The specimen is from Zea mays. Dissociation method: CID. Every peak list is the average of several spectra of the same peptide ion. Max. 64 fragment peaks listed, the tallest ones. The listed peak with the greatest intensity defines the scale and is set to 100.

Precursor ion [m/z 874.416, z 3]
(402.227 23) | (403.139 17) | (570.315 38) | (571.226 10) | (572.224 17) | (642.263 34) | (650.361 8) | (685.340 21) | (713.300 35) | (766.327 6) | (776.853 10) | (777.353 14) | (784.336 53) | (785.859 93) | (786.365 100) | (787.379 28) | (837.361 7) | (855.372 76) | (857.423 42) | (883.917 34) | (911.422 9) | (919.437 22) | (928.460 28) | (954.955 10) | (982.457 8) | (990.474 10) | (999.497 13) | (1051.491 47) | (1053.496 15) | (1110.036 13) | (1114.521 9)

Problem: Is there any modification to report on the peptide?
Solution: No, none to report.

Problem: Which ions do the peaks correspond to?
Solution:
- y_17++ M+1, 786.365
- y_17++, 785.859
- b_10+, 855.372
- b_9+, 784.336
- b_12+, 1051.491
- y_9+, 857.423
- y_6+, 570.315
- b_8+, 713.300
- y_19++, 883.917
- b_7+, 642.263
- y_10+, 928.460
- y_4+, 402.227
- y_20++, 919.437
- y_7+, 685.340
- internal-PGTNSD, 572.224
- b_4+, 403.139
- y_17-NH3++, 777.353
- y_11+, 999.497
- y_25++, 1110.036
- y_17-H2O++, 776.853
- b_6+, 571.226
- y_22++, 990.474
- y_21++, 954.955
- y_12+, 1114.521
- b_10-H2O+, 837.361
- b_9-H2O+, 766.327

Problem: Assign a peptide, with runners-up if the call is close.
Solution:
1. SDAEPAAAAAPVPGTNSDAAATDPAPGTK - firm, 99%

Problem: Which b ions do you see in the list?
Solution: b4, b6, b7, b8, b9, b10 and b12.

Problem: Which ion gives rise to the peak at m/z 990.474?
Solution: m/z 990.474 represents y_22++, namely the last 22 residues (AAAPVPGTNSDAAATDPAPGTK), charge 2+.

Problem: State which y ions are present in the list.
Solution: y4, y6, y7, y9, y10, y11, y12, y17, y19, y20, y21, y22 and y25.